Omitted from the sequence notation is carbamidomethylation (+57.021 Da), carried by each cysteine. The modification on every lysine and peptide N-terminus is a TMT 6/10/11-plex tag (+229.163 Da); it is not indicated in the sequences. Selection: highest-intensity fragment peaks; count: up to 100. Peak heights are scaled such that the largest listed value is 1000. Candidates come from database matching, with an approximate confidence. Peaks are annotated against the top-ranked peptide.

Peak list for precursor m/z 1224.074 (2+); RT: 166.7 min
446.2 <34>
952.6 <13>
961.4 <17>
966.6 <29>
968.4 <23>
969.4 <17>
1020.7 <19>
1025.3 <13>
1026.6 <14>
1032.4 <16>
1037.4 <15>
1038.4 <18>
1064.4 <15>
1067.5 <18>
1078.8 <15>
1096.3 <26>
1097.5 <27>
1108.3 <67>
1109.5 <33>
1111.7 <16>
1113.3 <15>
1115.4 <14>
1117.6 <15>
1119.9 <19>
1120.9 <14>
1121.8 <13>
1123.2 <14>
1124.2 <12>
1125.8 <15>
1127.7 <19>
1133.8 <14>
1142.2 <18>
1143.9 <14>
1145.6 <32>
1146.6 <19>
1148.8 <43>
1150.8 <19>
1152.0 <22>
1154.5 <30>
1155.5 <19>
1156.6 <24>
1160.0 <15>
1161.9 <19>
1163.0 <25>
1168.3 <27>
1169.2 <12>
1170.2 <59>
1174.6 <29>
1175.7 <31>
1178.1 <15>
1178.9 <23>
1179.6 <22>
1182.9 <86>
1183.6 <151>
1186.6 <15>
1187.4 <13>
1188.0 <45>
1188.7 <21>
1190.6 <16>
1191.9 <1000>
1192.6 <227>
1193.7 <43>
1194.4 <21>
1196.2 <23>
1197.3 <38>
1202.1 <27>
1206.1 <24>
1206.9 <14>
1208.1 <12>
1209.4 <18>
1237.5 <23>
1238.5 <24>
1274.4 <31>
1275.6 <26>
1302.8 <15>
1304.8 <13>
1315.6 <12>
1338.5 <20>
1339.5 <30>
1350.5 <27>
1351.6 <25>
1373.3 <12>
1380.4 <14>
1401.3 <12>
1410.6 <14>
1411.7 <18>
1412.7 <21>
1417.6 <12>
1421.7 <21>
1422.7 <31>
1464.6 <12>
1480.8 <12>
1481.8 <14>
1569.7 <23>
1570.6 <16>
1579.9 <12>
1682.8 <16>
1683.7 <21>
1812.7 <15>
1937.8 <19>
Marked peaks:
446.2: y4
1096.3: b7
1108.3: y10
1109.5: y10 M+1
1192.6: b8-NH3
1193.7: b8-NH3 M+1
1237.5: y11
1338.5: b9
1350.5: y12
1351.6: y12 M+1
1421.7: y13
Best candidate: EM[Oxidation]EENFALEAANYQDTIGR with an M+1 precursor 0.30 / EM[Oxidation]EENFALEAANYEDTIGR 0.30
Measured neutral mass: 2446.133 Da (M+1 peak)

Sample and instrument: Species of origin: Mus musculus. The protease here was trypsin. Instrument = Orbitrap Fusion Lumos; fragmentation = CID. Fragment m/z values are accurate only to about 0.5.